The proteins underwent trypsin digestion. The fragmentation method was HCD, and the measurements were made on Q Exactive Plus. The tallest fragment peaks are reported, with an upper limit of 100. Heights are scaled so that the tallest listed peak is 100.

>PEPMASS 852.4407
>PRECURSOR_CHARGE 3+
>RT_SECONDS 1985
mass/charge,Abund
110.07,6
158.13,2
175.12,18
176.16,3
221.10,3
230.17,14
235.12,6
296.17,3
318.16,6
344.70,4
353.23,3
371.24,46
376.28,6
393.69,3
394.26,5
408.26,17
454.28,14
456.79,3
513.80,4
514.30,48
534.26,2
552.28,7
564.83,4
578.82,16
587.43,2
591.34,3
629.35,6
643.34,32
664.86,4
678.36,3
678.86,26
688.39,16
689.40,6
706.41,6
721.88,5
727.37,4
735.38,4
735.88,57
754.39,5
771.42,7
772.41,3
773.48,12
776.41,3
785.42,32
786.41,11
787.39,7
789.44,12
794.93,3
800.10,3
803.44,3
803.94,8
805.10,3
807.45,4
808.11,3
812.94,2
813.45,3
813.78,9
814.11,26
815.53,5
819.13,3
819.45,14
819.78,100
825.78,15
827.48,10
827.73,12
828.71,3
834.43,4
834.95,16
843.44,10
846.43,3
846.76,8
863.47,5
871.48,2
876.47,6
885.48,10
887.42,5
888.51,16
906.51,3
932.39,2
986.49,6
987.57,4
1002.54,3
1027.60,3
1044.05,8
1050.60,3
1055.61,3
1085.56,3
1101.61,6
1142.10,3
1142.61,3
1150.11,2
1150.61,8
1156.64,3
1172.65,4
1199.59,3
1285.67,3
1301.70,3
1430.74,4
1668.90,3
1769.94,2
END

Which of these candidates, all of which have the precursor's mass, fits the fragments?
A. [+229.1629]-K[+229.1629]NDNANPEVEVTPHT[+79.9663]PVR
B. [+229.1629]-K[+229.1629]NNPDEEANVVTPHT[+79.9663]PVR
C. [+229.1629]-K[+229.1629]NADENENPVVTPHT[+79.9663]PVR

[+229.1629]-K[+229.1629]NNPDEEANVVTPHT[+79.9663]PVR, listed as B.

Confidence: confident
Marked peaks: 175.12 is y1, 371.24 is y3, 393.69 is y6(2+), 887.42 is y7, 986.49 is y8, 1085.56 is y9, 1199.59 is y10, 587.43 is b1, 408.26 is b3(2+), 456.79 is b4(2+), 1027.60 is b5, 514.30 is b5(2+), 1156.64 is b6, 578.82 is b6(2+), 1285.67 is b7, 643.34 is b7(2+), 678.86 is b8(2+), 735.88 is b9(2+), 785.42 is b10(2+), 1668.90 is b11, 834.95 is b11(2+), 1769.94 is b12, 885.48 is b12(2+), 353.23 is y3-18, 454.28 is y4-98, 296.17 is y5-98(2+), 688.39 is y6-98, 344.70 is y6-98(2+), 789.44 is y7-98, 888.51 is y8-98, 987.57 is y9-98, 1101.61 is y10-98, 1172.65 is y11-98, 1301.70 is y12-98, 1430.74 is y13-98, 727.37 is b9-17(2+), 776.41 is b10-18(2+), 876.47 is b12-18(2+), 1044.05 is b15-98(2+), 819.78 is parent-98(3+), 846.43 is parent-18(3+), 846.76 is parent-17(3+), 235.12 is int PH, 110.07 is imm. H, 230.17 is tag ion